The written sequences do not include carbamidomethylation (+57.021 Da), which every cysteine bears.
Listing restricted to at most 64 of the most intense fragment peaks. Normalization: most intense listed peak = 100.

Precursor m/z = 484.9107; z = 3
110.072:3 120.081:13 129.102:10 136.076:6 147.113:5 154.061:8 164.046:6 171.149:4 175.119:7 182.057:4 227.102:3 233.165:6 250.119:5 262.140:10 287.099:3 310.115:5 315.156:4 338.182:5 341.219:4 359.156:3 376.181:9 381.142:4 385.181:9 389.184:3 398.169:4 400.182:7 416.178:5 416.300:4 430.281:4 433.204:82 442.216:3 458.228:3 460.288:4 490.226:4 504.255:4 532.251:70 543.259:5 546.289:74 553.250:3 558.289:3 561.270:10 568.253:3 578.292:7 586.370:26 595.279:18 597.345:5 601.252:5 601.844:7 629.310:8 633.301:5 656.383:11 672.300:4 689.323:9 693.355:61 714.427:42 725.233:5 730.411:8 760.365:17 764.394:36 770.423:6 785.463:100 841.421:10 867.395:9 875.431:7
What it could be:
- MKETAQAFIGNDK - secure
Calculated mass: 1451.7079 Da | Precursor mass error: +1.7 ppm | Intensity explained: 45% | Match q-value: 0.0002 | Observed mass: 1451.710 Da | Residues whose order the peaks leave open: M1-E3, T4-A5
Annotation: 120.08 Imm-F, 129.10 y1-H2O, 147.11 y1, 262.14 y2, 287.10 internal-GND, 359.16 y3-NH3, 376.18 y3, 389.18 b3, 400.18 internal-IGND, 416.18 y4-NH3, 433.20 y4, 543.26 b5-H2O, 546.29 y5, 561.27 b5, 672.30 b6-NH3, 689.32 b6, 693.36 y6, 760.37 b7, 764.39 y7, 875.43 y8-NH3

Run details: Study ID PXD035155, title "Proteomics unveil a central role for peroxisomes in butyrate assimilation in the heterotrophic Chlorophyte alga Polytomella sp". Source organism: Polytomella sp. SAG 198.80. Sample details: strain: SAG 198.80; material: cells; medium: HAP medium with acetate (1 gC/L); time: exponential growth phase. Digestion was done with trypsin. Spectra from Q Exactive HF.